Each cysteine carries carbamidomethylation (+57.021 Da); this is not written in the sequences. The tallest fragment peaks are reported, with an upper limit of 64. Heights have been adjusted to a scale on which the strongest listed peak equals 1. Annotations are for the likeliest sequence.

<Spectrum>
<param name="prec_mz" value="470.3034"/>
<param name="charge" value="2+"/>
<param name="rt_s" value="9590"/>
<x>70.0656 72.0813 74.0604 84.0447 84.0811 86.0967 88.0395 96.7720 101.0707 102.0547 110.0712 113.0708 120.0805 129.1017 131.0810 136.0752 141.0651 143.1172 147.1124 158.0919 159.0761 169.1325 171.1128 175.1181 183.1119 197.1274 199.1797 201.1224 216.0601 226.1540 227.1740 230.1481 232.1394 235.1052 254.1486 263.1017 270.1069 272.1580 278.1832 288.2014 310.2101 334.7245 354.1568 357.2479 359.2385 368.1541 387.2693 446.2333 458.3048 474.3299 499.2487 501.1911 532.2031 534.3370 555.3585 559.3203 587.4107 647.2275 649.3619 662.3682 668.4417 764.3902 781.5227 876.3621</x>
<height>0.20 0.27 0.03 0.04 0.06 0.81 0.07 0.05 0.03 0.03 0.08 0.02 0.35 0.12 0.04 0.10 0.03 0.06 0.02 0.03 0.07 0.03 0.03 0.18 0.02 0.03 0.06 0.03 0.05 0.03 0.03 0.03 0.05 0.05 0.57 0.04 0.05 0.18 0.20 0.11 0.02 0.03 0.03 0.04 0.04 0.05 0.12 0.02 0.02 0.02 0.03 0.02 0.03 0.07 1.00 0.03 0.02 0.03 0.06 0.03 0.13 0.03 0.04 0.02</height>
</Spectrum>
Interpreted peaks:
ion	m/z
imm. P	70.0656
imm. V	72.0813
imm. T	74.0604
imm. L/I	86.0967
a2	131.0810
b2-H2O	141.0651
y1-NH3	158.0919
b2	159.0761
internal-PV-CO	169.1325
y1	175.1181
internal-PV	197.1274
internal-LL-CO	199.1797
internal-LL	227.1740
b3-H2O	254.1486
b3	272.1580
y5++	278.1832
internal-LPV	310.2101
y6++	334.7245
y3	359.2385
y4	458.3048
y5	555.3585
y6	668.4417
y7	781.5227
Candidate: GTLLPVLAR
Match probability: 98%
Modified residues: none; Elemental formula: C43H78N12O11; Monoisotopic mass: 938.5913 Da; Measured neutral mass: 938.592 Da; Order not shown by the fragments: G1-T2, L7-A8
Probable co-eluting peptide: KTPGDFDDFVLR (3+, m/z 470.57): b2 230.1481, y2 288.2014, y3 387.2693, b5 499.2487, y4 534.3370, y5 649.3619, y6 764.3902

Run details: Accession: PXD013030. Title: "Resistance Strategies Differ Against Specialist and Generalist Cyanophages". Recorded for this sample: organism: Synechococcus; treatment: cyanophage infection. Protein cleavage by trypsin. Fragment spectra were generated by HCD and measured on Q Exactive.